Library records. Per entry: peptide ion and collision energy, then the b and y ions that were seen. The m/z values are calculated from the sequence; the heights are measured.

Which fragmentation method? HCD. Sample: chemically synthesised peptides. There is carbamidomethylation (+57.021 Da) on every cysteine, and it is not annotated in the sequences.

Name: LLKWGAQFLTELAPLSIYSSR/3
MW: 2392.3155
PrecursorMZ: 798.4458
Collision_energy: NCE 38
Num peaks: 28
175.119 92 y1
227.175 41 b2
262.151 31 y2
349.183 59 y3
355.270 17 b3
399.237 12 b7(2+)
461.753 27 y8(2+)
472.771 15 b8(2+)
512.246 135 y4
529.313 9 b9(2+)
541.350 36 b4
598.371 18 b5
625.330 90 y5
644.358 6 b11(2+)
669.408 32 b6
712.362 358 y6
797.467 67 b7
825.446 139 y7
922.499 999 y8
944.535 69 b8
993.536 252 y9
1057.619 16 b9
1106.620 92 y10
1140.623 17 y20(2+)
1158.667 10 b10
1235.663 43 y11
1287.710 23 b11
1336.711 58 y12

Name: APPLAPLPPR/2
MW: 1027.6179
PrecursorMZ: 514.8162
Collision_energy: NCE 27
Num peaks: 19
169.097 315 b2
175.119 4 y1
266.150 65 b3
272.172 5 y2
290.184 10 y5(2+)
325.703 13 y6(2+)
369.224 60 y3
379.234 119 b4
430.771 134 y8(2+)
450.271 287 b5
479.298 673 y9(2+)
482.309 4 y4
547.324 5 b6
579.361 619 y5
650.398 200 y6
660.408 18 b7
763.482 85 y7
860.535 999 y8
957.588 5 y9

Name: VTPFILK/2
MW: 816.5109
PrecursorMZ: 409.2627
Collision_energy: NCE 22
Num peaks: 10
147.113 13 y1
201.123 390 b2
260.197 23 y2
309.205 511 y5(2+)
359.729 32 y6(2+)
373.281 24 y3
520.349 26 y4
617.402 999 y5
671.413 2 b6
718.450 73 y6

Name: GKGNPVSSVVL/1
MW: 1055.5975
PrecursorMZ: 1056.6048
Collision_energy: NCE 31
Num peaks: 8
357.188 266 b4
454.241 157 b5
553.309 621 b6
640.341 347 b7
700.424 314 y7
727.373 298 b8
826.442 999 b9
925.510 818 b10

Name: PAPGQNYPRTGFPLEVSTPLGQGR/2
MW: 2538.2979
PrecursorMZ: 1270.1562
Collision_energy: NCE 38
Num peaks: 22
169.097 344 b2
175.119 671 y1
232.140 246 y2
323.171 109 b4
360.199 163 y3
417.220 409 y4
451.230 119 b5
565.273 94 b6
627.346 999 y12(2+)
627.357 999 y6
813.407 217 b15(2+)
815.437 379 y8
906.492 244 y17(2+)
914.505 773 y9
981.490 166 b9
988.023 135 y18(2+)
1043.548 112 y10
1186.111 335 y22(2+)
1253.685 867 y12
1286.628 148 b12
1558.822 294 y15
1625.807 232 b15

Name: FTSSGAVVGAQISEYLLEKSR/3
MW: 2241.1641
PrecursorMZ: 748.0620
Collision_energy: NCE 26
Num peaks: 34
175.119 14 y1
249.123 370 b2
262.151 28 y2
336.155 7 b3
390.246 42 y3
423.187 22 b4
480.209 15 b5
519.285 51 y8(2+)
519.289 51 y4
551.246 50 b6
562.801 15 y9(2+)
619.343 19 y10(2+)
632.373 24 y5
650.314 48 b7
683.372 28 y11(2+)
718.891 59 y12(2+)
745.457 32 y6
747.402 504 y13(2+)
749.383 36 b8
796.936 683 y14(2+)
846.470 401 y15(2+)
881.989 211 y16(2+)
908.520 40 y7
910.499 362 y17(2+)
954.015 298 y18(2+)
997.531 999 y19(2+)
1037.563 22 y8
1048.055 111 y20(2+)
1124.595 104 y9
1237.679 43 y10
1365.737 23 y11
1436.774 13 y12
1493.796 49 y13
1592.864 16 y14

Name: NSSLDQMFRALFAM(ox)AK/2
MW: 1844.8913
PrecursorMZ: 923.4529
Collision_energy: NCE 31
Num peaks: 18
147.113 741 y1
202.082 932 b2
218.150 999 y2
289.114 127 b3
365.185 525 y3
436.222 721 y4
575.769 392 b10(2+)
583.291 591 y5
665.344 641 y11(2+)
741.364 243 b13(2+)
822.915 187 y14(2+)
866.431 153 y15(2+)
1070.582 189 y9
1079.494 196 b9
1201.622 151 y10
1263.615 873 b11
1410.683 432 b12
1481.721 391 b13

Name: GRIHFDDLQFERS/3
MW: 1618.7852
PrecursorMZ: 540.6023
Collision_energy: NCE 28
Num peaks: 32
106.050 10 y1
214.130 17 b2
232.640 96 b4(2+)
262.151 60 y2
269.635 31 y4(2+)
306.174 81 b5(2+)
327.214 17 b3
333.664 40 y5(2+)
363.688 360 b6(2+)
390.206 24 y6(2+)
391.194 117 y3
421.201 999 b7(2+)
447.719 3 y7(2+)
464.273 306 b4
477.743 276 b8(2+)
538.262 583 y4
541.773 302 b9(2+)
578.767 24 y9(2+)
611.341 17 b5
615.307 29 b10(2+)
647.297 15 y10(2+)
666.321 381 y5
679.828 13 b11(2+)
703.839 3 y11(2+)
726.368 26 b6
779.405 80 y6
841.395 136 b7
894.432 91 y7
954.479 79 b8
1009.458 82 y8
1082.538 14 b9
1156.527 23 y9

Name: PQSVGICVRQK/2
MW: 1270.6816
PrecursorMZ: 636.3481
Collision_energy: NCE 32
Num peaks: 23
147.113 23 y1
226.119 799 b2
275.171 12 y2
313.151 362 b3
402.231 10 y6(2+)
412.219 133 b4
430.742 29 y7(2+)
431.272 84 y3
469.241 26 b5
480.276 35 y8(2+)
499.266 10 b9(2+)
523.792 89 y9(2+)
530.341 60 y4
563.295 41 b10(2+)
582.325 33 b6
587.822 148 y10(2+)
690.372 265 y5
803.456 105 y6
860.477 748 y7
959.545 250 y8
997.525 33 b9
1046.578 999 y9
1174.636 141 y10